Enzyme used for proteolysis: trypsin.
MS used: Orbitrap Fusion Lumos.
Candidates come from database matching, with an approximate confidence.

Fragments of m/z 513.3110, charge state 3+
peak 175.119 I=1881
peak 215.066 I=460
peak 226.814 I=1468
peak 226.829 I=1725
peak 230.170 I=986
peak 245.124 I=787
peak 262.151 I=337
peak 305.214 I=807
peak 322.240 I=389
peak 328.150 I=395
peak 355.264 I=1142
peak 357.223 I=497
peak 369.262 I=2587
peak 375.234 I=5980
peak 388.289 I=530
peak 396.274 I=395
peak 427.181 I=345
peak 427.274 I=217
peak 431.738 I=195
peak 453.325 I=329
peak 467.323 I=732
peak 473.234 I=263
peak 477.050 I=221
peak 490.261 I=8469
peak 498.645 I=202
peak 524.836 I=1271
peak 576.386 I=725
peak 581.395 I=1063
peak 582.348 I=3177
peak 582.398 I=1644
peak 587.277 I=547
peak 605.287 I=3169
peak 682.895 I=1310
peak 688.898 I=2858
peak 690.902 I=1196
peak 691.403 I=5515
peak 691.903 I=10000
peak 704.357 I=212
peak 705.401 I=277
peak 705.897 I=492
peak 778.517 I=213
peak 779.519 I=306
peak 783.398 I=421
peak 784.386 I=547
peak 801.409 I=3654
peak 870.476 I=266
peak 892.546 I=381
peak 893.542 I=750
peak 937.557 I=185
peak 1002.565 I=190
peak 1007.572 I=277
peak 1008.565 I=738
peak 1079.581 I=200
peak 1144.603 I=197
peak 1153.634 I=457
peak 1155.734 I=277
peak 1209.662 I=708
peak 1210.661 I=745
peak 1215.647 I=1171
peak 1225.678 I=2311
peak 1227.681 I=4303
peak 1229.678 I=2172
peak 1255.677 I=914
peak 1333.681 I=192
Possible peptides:
  (tmtpro)-K(tmtpro)PVN(deam)DLSR (confident, 99%)
PTMs: a TMTpro tag on the N-terminus, a TMTpro tag on K1 and deamidation on N4 | Molecular formula: C55[13C]14H118N14[15N]4O20 | Theoretical neutral mass: 1536.9121 Da | Error: -0.6 ppm | Cleavages seen: 7 of 7
Assigned peaks:
* 175.12 = y1
* 245.12 = y2-NH3
* 262.15 = y2
* 305.21 = tag ion
* 357.22 = y3-H2O
* 369.26 = b1++
* 375.23 = y3
* 427.18 = internal-PVN(deam)D
* 467.32 = b3++
* 473.23 = y4-NH3
* 490.26 = y4
* 524.84 = b4++
* 582.35 = b5++
* 587.28 = y5-H2O
* 605.29 = y5
* 704.36 = y6
* 783.40 = y7-H2O
* 784.39 = y7-NH3
* 801.41 = y7